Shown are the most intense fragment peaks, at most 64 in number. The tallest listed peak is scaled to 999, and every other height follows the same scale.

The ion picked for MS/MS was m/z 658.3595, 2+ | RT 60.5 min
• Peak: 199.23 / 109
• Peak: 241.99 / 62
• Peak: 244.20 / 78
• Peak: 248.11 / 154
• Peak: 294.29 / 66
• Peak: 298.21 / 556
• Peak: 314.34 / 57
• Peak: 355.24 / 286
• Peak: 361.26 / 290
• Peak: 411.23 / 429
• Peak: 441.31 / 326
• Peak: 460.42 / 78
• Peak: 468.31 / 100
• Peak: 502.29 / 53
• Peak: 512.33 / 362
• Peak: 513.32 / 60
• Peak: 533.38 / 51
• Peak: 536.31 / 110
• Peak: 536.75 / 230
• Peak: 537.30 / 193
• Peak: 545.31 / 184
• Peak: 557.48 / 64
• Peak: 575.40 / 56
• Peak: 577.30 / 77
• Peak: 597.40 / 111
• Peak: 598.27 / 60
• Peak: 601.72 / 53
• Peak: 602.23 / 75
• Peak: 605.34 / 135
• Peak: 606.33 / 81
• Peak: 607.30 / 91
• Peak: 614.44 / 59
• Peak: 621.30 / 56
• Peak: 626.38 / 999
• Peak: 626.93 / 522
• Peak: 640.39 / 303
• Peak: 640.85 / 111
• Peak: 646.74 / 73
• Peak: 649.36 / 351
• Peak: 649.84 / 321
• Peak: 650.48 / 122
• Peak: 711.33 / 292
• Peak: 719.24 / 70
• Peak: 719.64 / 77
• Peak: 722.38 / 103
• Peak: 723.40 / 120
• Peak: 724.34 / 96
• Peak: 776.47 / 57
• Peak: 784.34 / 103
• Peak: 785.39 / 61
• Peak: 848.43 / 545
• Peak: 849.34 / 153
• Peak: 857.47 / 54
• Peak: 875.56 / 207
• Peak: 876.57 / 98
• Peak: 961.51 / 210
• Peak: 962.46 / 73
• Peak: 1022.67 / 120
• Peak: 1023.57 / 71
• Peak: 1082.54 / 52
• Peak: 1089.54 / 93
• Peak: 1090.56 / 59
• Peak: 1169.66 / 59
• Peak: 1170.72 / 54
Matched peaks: 199.23 -> a2 | 294.29 -> y2 | 355.24 -> b3 | 441.31 -> y3 | 468.31 -> b4 | 545.31 -> y9²⁺ | 597.40 -> y5 | 605.34 -> b5 | 649.36 -> precursor-H2O²⁺ | 711.33 -> y6 | 776.47 -> b7 | 848.43 -> y7 | 849.34 -> y7+i | 857.47 -> b8-H2O | 875.56 -> b8 | 876.57 -> b8+i | 961.51 -> y8 | 962.46 -> y8+i | 1022.67 -> b9 | 1023.57 -> b9+i | 1089.54 -> y9 | 1090.56 -> y9+i | 1169.66 -> b10 | 1170.72 -> b10+i
Candidates, best first:
1. LLQIHNGVFM[+15.9949]K 0.99
Modified residues: oxidation on M10 | Monoisotopic mass: 1314.7118 Da | Backbone bonds with an ion: 9 of 10 | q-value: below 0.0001 | Taxon: Prymnesium parvum | Stretches of unproven order: none

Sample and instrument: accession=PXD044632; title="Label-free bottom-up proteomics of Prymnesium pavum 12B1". Organism: Prymnesium parvum. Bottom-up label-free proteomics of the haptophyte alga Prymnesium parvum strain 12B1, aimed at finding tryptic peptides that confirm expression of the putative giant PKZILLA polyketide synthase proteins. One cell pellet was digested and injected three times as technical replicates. Sample conditions: strain: 12B1; material: lyophilized cell pellet; extract: tryptic peptides (urea/SDS lysate). Digestion was done with trypsin. The mass spectrometer used was Orbitrap Fusion, with CID as the fragmentation method. Expect fragment mass errors of up to 0.5 m/z.